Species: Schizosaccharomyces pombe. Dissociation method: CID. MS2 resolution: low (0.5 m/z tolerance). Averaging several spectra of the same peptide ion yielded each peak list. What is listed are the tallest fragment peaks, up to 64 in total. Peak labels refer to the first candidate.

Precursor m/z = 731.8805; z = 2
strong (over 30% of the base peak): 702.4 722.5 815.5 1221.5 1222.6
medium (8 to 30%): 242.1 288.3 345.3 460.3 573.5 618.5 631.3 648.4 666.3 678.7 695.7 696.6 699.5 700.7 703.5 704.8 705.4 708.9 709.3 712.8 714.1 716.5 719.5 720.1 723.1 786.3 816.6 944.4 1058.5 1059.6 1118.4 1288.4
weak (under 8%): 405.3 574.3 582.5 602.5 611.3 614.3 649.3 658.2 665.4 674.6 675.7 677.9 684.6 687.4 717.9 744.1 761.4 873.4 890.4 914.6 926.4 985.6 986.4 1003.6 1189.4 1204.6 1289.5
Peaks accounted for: 345.3 = y3+ +AVR, 460.3 = y4+ +D, 573.5 = y5+ +L, 702.4 = y6+ +E, 815.5 = y7+ +I, 944.4 = y8+ +E, 1058.5 = y9+ +N, 1221.5 = y10+ +Y, 611.3 = y10++, 242.1 = b2+ +LQ, 405.3 = b3+ +Y, 648.4 = b5+ +NE, 761.4 = b6+ +I, 890.4 = b7+ +E, 1003.6 = b8+ +L, 1118.4 = b9+ +D, 684.6 = y6-H2O+, 926.4 = y8-H2O+, 1204.6 = y10-NH3+, 631.3 = b5-NH3+, 873.4 = b7-NH3+, 985.6 = b8-H2O+, 986.4 = b8-NH3+, 722.5 = precursor-H2O++, 649.3 = b5+ 13C, 703.5 = y6+ 13C, 816.6 = y7+ 13C, 1059.6 = y9+ 13C, 1222.6 = y10+ 13C
Top hit: LQYNEIELDAVR
Estimated confidence: 99%
Elemental formula: C64H103N17O22 | Theoretical neutral mass: 1461.7464 Da | Share of listed intensity explained: 59% | Protein match: Ran GTPase-activating protein 1 (rna1, P41391) | Position in protein: 281-292 | Taxon: Schizosaccharomyces pombe | Residues whose order the peaks leave open: L1-Q2, A10-R12